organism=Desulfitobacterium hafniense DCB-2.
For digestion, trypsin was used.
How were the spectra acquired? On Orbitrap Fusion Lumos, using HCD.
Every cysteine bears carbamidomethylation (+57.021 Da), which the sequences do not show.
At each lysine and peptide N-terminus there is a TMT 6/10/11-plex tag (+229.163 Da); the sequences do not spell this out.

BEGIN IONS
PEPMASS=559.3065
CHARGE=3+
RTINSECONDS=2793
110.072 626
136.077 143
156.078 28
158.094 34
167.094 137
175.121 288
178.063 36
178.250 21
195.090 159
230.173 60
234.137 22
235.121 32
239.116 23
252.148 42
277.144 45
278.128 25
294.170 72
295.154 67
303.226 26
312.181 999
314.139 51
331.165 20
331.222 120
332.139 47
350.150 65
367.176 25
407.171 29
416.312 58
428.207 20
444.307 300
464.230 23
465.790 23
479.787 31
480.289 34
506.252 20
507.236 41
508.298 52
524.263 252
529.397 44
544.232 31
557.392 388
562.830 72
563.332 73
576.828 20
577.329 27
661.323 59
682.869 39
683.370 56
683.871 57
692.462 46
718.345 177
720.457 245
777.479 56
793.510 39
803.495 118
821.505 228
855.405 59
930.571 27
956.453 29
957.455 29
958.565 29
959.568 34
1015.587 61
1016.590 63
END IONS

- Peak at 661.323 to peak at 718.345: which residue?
  The gap equals 57.022 and corresponds to glycine (G), which has a residue mass of 57.021.

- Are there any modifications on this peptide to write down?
  No.

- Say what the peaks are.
  y_1 (175.121), y_2 (312.181), y_4 (524.263), y_5 (661.323), y_5 2+ (331.165), y_6 (718.345), y_7 (855.405), y_7 2+ (428.207), y_8 (956.453), b_1 (331.222), b_2 (444.307), b_3 (557.392), b_4 (720.457), b_5 (821.505), b_6 (958.565), b_6 2+ (479.787), b_7 (1015.587), b_7 2+ (508.298), b_8 2+ (576.828), b_10 2+ (682.869), y_1-NH3 (158.094), y_2-H2O (294.170), y_2-NH3 (295.154), y_4-H2O (506.252), y_4-NH3 (507.236), b_5-H2O (803.495), a_1 (303.226), a_2 (416.312), a_3 (529.397), a_4 (692.462), a_5 (793.510), a_6 (930.571), int HG-CO (167.094), int HG (195.090), int HP (235.121), int TH (239.116), int HPD (350.150), int GHPD (407.171), imm H (110.072), imm Y (136.077), cleaved tag (230.173), b_6 2+ 13C (480.289), b_8 2+ 13C (577.329), b_10 2+ 13C (683.370), b_10 2+ 13C2 (683.871), y_8 13C (957.455), b_6 13C (959.568), b_7 13C (1016.590)

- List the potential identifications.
    TIIYTHGHPDHR - 99%